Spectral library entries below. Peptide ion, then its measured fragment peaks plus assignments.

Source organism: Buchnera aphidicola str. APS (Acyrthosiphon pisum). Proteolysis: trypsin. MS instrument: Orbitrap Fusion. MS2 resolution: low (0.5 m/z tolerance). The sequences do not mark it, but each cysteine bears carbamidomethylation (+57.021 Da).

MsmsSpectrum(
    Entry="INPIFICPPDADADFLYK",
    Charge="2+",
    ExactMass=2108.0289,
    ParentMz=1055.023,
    MZ=[120.1, 147.2, 175.2, 183.1, 211.1, 212.2, 228.2, 296.3, 310.1, 325.2, 327.2, 353.2, 358.3, 421.2, 438.2, 454.2, 455.2, 471.4, 472.3, 496.4, 541.5, 568.4, 585.5, 602.6, 631.4, 632.2, 682.4, 717.5, 746.7, 756.5, 801.8, 883.6, 942.0, 970.6, 1154.4, 1251.6, 1252.7, 1253.6, 1411.7, 1412.7],
    relInt=[22, 19, 19, 63, 47, 20, 62, 19, 19, 59, 20, 19, 78, 23, 31, 25, 23, 23, 52, 22, 19, 19, 50, 22, 22, 22, 22, 19, 19, 28, 22, 20, 27, 26, 25, 100, 48, 24, 42, 21],
    annotation=["imm. F", "y1", "", "", "b2-NH3", "", "b2", "", "y2", "b3", "", "", "", "b4-NH3", "b4", "", "", "", "", "", "", "b5-NH3", "b5", "", "", "", "", "", "", "y6", "", "", "", "", "y10", "y11", "y11 iso1", "", "y12", "y12 iso1"]
)
Match confidence: very strong

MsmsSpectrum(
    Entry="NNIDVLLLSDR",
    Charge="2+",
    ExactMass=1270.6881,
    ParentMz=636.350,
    MZ=[120.2, 129.1, 157.2, 173.2, 175.1, 183.1, 184.1, 185.1, 187.1, 197.1, 199.1, 200.3, 201.1, 211.2, 212.1, 213.1, 215.2, 227.3, 228.2, 229.1, 325.3, 328.2, 342.2, 345.4, 377.2, 440.3, 456.9, 490.3, 572.4, 584.2, 603.4, 613.0, 716.5, 717.4, 785.5, 815.6, 930.6, 931.6, 1043.6, 1044.7],
    relInt=[15, 15, 11, 22, 35, 12, 20, 17, 10, 11, 18, 20, 29, 10, 24, 11, 12, 14, 10, 55, 11, 15, 16, 11, 23, 18, 11, 23, 13, 11, 40, 10, 69, 14, 13, 35, 100, 22, 38, 19],
    annotation=["", "", "y1-H2O", "", "y1", "", "", "", "", "", "", "", "a2", "b2-H2O", "b2-NH3", "", "", "", "", "b2", "b3-NH3", "", "b3", "", "y3", "b4-NH3", "y8-H2O²⁺", "y4", "", "", "y5", "", "y6", "y6 iso1", "", "y7", "y8", "y8 iso1", "y9", "y9 iso1"]
)
Match confidence: very strong

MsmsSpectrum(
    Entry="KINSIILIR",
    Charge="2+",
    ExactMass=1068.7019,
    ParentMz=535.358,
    MZ=[120.1, 129.1, 130.1, 136.1, 147.1, 157.1, 175.2, 183.1, 185.1, 197.1, 199.2, 200.1, 213.1, 228.2, 230.1, 233.2, 242.2, 261.1, 278.1, 299.2, 391.4, 487.3, 488.4, 502.4, 514.5, 516.3, 517.4, 526.6, 527.4, 642.9, 679.4, 714.5, 715.4, 792.5, 794.5, 828.6, 829.5, 884.7, 941.7, 942.6],
    relInt=[22, 100, 14, 54, 15, 41, 24, 17, 41, 22, 22, 35, 15, 13, 16, 14, 26, 28, 29, 13, 15, 65, 16, 13, 19, 28, 23, 19, 14, 20, 35, 33, 14, 22, 13, 97, 18, 18, 41, 14],
    annotation=["", "", "", "", "", "y1-H2O", "y1", "", "", "", "", "", "", "", "", "", "b2", "", "", "", "", "", "", "", "y4", "", "", "precursor-H2O²⁺", "", "", "", "y6", "y6 iso1", "", "", "y7", "y7 iso1", "", "y8", "y8 iso1"]
)
Match confidence: very strong